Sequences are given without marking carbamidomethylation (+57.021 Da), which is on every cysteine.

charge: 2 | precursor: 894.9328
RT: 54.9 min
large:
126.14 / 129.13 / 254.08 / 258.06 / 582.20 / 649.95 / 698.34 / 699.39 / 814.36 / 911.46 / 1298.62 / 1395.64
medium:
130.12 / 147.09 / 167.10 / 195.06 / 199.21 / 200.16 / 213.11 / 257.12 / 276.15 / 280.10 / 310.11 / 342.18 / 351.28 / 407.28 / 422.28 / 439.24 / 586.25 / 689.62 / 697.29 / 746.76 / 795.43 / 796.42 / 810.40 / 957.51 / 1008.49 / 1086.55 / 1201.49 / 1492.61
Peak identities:
y1+	147.09
y3+	422.28
y4+	582.20
y5+	697.29
y6+	810.40
y7+	957.51
y8+	1086.55
y9+	1201.49
y10+	1298.62
y10++	649.95
y11+	1395.64
y11++	698.34
y12+	1492.61
y12++	746.76
y13++	795.43
b2+	200.16
y1-H2O+	129.13
y2-H2O+	257.12
y2-NH3+	258.06
b3-NH3+	280.10
b8-H2O+	814.36
Possible identities:
- AKPPPPDEFLDCFQK | 0.99
Modifications: only the fixed ones | Calculated monoisotopic mass: 1787.8553 Da | Precursor error: -2.4 ppm | Explained intensity: 66% | Backbone bonds with an ion: 12 of 14 | Source protein: Epidermal growth factor receptor kinase substrate 8 (EPS8, Q12929) | Measured neutral mass: 1787.851 Da | Residues the ladder does not order: A1-K2, F13-Q14

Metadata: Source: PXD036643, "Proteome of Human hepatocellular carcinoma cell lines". organism=Homo sapiens. enzyme=trypsin. Tandem mass spectra were obtained on Q Exactive HF by means of HCD fragmentation. Fragment m/z values are accurate only to about 0.5.